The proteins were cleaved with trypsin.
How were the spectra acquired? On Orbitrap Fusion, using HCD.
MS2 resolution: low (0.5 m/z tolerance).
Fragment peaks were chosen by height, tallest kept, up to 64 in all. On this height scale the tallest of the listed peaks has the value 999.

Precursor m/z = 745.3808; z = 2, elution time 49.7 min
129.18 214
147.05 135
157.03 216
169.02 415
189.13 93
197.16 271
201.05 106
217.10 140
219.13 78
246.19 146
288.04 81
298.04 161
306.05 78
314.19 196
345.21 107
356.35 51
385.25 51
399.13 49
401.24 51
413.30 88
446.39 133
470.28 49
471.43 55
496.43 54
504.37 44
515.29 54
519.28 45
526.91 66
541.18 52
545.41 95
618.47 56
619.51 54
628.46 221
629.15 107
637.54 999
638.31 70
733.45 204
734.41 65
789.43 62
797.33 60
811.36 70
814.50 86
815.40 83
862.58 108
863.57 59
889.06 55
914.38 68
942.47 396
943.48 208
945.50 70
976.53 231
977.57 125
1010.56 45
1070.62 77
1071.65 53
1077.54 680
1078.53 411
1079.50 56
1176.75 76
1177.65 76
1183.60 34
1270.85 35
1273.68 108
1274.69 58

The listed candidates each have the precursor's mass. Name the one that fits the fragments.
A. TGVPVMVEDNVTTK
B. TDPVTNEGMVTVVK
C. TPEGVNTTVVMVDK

B fits best. For the b and y ions, the match counts are 1 for A, 18 for B and 3 for C.

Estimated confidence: almost certain, 99%
Fragment ions: y1 at 147.05; y2 at 246.19; y3 at 345.21; y4 at 446.39; y5 at 545.41; y7 at 733.45; y8 at 862.58; y9 at 976.53; y10 at 1077.54; y11 at 1176.75; y12 at 1273.68; y12++ at 637.54; b2 at 217.10; b3 at 314.19; b4 at 413.30; b8 at 814.50; b9 at 945.50; y1-H2O at 129.18; b8-NH3 at 797.33; a2 at 189.13; a4 at 385.25; b6 or y12-H2O++ at 628.46; y7 13C at 734.41; y8 13C at 863.57; y9 13C at 977.57; y10 13C at 1078.53; y12 13C at 1274.69